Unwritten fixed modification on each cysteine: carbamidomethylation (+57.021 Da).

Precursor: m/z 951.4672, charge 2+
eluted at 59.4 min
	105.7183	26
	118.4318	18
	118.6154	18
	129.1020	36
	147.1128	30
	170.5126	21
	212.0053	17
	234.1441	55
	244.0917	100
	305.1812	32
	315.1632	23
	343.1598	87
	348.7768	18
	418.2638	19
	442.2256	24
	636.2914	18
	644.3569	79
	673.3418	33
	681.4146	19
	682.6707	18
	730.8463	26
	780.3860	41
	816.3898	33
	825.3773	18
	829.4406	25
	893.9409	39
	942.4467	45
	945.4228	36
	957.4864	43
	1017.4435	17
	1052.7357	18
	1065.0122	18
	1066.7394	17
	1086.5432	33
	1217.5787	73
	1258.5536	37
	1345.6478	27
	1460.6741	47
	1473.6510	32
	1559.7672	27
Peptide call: DGAVVDKMEGANAPELASK
Est. probability: 99%
Modifications: none
Calculated mass: 1900.9200 Da
Error: -0.1 ppm
Share of listed intensity explained: 73%
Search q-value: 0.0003
From protein: Thioredoxin domain-containing protein (AXG93_17s1020, A0A176VHX6)
Observed mass: 1900.920 Da
Order taken from the database: G2-A3, G10-A11, N12-A13, P14-E15
Annotated peaks:
244.09 → b3
343.16 → b4
644.36 → y6
1217.58 → y12
234.14 → y2
942.45 → p-H2O 2+
957.49 → y10
780.39 → y15 2+
893.94 → y18 2+
1258.55 → b13
945.42 → b9
129.10 → y1-H2O
673.34 → y13 2+
1086.54 → y11
816.39 → b8
305.18 → y3
147.11 → y1
1559.77 → y15
730.85 → y14 2+
829.44 → y8
442.23 → b5
315.16 → a4
418.26 → y4

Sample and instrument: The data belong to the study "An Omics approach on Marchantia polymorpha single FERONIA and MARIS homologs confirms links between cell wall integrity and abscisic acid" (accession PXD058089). The sample material stems from Marchantia polymorpha. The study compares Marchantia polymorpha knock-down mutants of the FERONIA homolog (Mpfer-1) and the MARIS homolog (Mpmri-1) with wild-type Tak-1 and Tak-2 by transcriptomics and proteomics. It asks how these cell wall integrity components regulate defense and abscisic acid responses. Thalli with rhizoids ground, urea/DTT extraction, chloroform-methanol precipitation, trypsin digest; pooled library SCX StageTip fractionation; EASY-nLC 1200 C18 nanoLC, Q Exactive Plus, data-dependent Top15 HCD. Recorded for this sample: run type: fraction series; material: thallus with rhizoids; pooled conditions: Tak-1, Tak-2, Mpfer-1, Mpmri-1; extract: strong cation exchange fractionation; fraction: SCX fraction 5. Digestion was done with trypsin. MS instrument: Q Exactive Plus | fragmentation: HCD.